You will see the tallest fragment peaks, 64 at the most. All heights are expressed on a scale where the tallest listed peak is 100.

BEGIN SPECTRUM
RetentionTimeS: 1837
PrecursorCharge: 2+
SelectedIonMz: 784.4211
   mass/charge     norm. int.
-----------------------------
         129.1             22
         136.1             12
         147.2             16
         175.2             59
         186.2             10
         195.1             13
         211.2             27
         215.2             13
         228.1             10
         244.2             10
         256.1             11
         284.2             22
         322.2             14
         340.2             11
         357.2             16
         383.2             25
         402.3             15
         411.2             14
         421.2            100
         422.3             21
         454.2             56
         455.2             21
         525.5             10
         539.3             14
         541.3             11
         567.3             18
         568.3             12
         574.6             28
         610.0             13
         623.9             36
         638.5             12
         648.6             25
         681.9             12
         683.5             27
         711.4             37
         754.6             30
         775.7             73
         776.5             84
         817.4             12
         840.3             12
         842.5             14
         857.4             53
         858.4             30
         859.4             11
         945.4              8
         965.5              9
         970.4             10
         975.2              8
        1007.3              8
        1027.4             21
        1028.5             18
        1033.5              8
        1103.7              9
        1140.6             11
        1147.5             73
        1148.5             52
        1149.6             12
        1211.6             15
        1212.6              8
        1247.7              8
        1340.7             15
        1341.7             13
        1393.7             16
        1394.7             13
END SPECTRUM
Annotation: 175.2 is y1 +R; 322.2 is y2 +F; 421.2 is y3 +V; 857.4 is y7; 970.4 is y8 +L; 1027.4 is y9 +G; 1140.6 is y10 +L; 1211.6 is y11 +A; 1340.7 is y12 +E; 228.1 is b2 +AR; 357.2 is b3 +E; 541.3 is b5 +AL; 711.4 is b7 +GL; 945.4 is b9 +PH; 1147.5 is b11 +SD; 623.9 is b12^2 +V; 1393.7 is b13 +F; 340.2 is b3-NH3; 411.2 is b4-NH3; 775.7 is precursor-H2O^2; 422.3 is y3 M+1; 858.4 is y7 M+1; 1148.5 is b11 M+1; 1212.6 is y11 M+1; 1341.7 is y12 M+1; 1394.7 is b13 M+1
Match: AREALGLPHSDVFR, 0.99
Calculated monoisotopic mass: 1566.8267 Da
Share of listed intensity explained: 52%
Observed mass: 1566.828 Da

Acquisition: Digestion was done with trypsin. The spectra come from Orbitrap Fusion, and fragmentation was by HCD. Fragment m/z values are accurate only to about 0.5.